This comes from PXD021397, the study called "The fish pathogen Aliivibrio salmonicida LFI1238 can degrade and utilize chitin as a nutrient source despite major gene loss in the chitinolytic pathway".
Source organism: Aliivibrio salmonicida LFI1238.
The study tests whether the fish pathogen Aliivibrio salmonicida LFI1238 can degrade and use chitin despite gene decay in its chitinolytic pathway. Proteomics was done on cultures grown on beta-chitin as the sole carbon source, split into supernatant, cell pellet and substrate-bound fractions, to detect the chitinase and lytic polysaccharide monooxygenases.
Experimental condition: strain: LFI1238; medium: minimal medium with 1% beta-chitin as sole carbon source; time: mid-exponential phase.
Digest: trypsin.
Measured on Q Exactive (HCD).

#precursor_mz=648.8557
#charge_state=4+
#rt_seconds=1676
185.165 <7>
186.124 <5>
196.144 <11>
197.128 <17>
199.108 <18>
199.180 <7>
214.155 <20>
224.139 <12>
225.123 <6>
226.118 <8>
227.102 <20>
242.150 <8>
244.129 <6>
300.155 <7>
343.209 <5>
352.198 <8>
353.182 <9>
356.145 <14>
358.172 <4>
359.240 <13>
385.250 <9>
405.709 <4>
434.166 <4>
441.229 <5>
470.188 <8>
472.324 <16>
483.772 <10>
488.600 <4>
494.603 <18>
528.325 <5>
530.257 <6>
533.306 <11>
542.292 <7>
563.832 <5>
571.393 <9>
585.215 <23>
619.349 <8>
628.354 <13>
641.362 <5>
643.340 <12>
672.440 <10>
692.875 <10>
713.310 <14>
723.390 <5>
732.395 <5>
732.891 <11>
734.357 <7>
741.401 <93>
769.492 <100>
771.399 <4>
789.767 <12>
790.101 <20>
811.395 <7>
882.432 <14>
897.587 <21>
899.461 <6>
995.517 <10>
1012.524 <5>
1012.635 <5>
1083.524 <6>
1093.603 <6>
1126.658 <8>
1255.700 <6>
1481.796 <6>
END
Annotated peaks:
mz,ion
359.240,y3
472.324,y4
571.393,y5
672.440,y6
769.492,y7
385.250,y7++
897.587,y8
1126.658,y10
563.832,y10++
1255.700,y11
628.354,y11++
692.875,y12++
1481.796,y13
741.401,y13++
494.603,y13+++
242.150,b2
899.461,b9
619.349,y11-H2O++
732.395,y13-H2O++
732.891,y13-NH3++
224.139,b2-H2O
225.123,b2-NH3
352.198,b3-H2O
353.182,b3-NH3
811.395,b8-NH3
405.709,b8-H2O++
882.432,b9-NH3
441.229,b9-H2O++
995.517,b10-NH3
1093.603,b11-H2O
214.155,a2
186.124,int GK
197.128,int VP
199.108,int PT
227.102,int PE
244.129,int KD
300.155,int DAL
356.145,int PEE
358.172,int NDK
470.188,int PEEN
585.215,int PEEND
713.310,int PEENDK
Hits:
- QLQTGGKDALVPEENDKPTVIALR, 0.99
Modifications: none
Explained intensity: 78%
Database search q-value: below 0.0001
Protein: DNA-directed RNA polymerase subunit omega (rpoZ, B6EPJ3)
Protein positions: 29-52
Taxon: Aliivibrio salmonicida
Neutral mass: 2591.394 Da
Stretches of unproven order: Q1-L2, Q3-A9, L10-V11, N15-D16, A22-R24